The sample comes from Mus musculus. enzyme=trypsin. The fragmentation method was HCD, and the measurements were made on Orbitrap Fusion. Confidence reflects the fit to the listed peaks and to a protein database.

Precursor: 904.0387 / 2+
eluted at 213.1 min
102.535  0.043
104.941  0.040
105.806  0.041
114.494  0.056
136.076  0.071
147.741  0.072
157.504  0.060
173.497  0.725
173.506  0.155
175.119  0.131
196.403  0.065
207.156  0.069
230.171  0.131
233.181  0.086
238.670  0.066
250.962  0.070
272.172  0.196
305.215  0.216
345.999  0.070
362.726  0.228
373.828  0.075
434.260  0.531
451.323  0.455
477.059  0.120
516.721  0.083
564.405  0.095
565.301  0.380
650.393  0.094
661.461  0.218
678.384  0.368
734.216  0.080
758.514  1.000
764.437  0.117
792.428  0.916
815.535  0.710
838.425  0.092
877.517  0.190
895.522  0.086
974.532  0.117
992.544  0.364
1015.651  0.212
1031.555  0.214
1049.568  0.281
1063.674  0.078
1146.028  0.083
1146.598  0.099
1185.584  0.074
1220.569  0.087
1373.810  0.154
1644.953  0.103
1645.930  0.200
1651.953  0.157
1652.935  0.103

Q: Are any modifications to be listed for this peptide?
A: Yes. The peptide carries the following: a TMTpro tag on the N-terminus and a TMTpro tag on K11.

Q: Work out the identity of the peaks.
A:
* 451.32 = y1 +K[TMTpro]
* 564.41 = y2 +L
* 661.46 = y3 +P
* 758.51 = y4 +P
* 815.54 = y5 +G
* 1015.65 = y7 +IS
* 1373.81 = y10 +MLN
* 434.26 = b1 +[TMTpro]-E
* 565.30 = b2 +M
* 678.38 = b3 +L
* 792.43 = b4 +N
* 992.54 = b6 +IS
* 1049.57 = b7 +G
* 974.53 = b6-H2O
* 1031.56 = b7-H2O
* 650.39 = a3
* 764.44 = a4
* 895.52 = precursor-NH3^2+
* 305.22 = cleaved tag

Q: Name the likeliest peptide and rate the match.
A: [TMTpro]-EMLNISGPPLK[TMTpro]
Probability: 99%
Other candidates: n/a

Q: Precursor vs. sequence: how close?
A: The m/z should be 904.0358 in theory, so the error is +3.2 ppm.

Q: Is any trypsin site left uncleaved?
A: None were missed.

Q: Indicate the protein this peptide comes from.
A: Cytosol aminopeptidase (Lap3, Q9CPY7), residues 69 to 79.

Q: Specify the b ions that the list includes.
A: b1, b2, b3, b4, b6 and b7.